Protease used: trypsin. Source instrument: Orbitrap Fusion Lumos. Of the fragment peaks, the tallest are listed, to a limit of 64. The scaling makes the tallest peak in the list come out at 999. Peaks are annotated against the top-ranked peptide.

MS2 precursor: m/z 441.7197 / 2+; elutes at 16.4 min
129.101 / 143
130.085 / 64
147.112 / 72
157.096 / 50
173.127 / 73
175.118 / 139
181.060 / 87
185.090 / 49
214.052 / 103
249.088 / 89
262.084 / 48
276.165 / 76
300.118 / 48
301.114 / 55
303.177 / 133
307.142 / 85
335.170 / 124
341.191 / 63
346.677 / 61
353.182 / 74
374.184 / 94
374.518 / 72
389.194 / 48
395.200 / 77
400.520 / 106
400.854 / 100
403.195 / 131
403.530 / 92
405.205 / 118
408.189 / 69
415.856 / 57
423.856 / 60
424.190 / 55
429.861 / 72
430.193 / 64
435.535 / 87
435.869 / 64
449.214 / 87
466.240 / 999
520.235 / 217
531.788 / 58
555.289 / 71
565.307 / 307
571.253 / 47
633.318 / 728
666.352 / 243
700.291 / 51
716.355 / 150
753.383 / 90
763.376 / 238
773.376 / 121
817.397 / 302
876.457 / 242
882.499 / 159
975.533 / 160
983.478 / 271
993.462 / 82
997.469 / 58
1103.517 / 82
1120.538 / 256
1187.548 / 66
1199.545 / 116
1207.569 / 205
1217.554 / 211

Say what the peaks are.
y1 (175.118); y2 (303.177); y3 (466.240); y4 (565.307); y5 (666.352); y6 (753.383); y3-NH3 (449.214); b3-H2O (300.118)

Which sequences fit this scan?
ESTVYQR
Conf.: 99%

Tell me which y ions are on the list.
y1, y2, y3, y4, y5 and y6.

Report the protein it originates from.
Uncharacterized protein, isoform M (Dmel\CG5174, A1ZB79), residues 110 to 116; the same sequence is also encoded elsewhere (other genes: 1).